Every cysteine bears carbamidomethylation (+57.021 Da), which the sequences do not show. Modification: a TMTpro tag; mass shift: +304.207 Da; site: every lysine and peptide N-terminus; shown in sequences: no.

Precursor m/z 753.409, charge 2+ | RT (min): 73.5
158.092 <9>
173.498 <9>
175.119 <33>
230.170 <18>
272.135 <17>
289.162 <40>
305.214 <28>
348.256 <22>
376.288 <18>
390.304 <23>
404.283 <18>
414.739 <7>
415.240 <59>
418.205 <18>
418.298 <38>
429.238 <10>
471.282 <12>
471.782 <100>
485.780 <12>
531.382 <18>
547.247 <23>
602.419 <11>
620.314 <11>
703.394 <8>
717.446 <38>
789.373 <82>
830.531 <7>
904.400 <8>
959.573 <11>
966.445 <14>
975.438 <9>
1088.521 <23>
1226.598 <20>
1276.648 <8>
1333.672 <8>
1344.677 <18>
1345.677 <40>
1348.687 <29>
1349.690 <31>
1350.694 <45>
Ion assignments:
y6 789.373
y2 289.162
b1 418.298
b4 717.446
y1 175.119
whole tag 305.214
y4 547.247
a1 390.304
y9 1088.521
y3 418.205
b2 531.382
y2-NH3 272.135
b3 602.419
b6 959.573
y8 975.438
y1-NH3 158.092
y7 904.400
b5 830.531
First choice: ILADLEEENR
Confidence in the match: high, 99%
PTMs: only the fixed ones
Matched intensity: 46%
Cleavages seen: 9 of 9
Neutral mass: 1504.803 Da
Order not fixed by the main ion series: none

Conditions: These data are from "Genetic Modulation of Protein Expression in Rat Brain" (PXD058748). The sample analysed here came from Rattus norvegicus. Recorded for this sample: material: whole brain. The protease used was trypsin. Fragmentation was carried out by HCD, with Orbitrap Fusion as the instrument.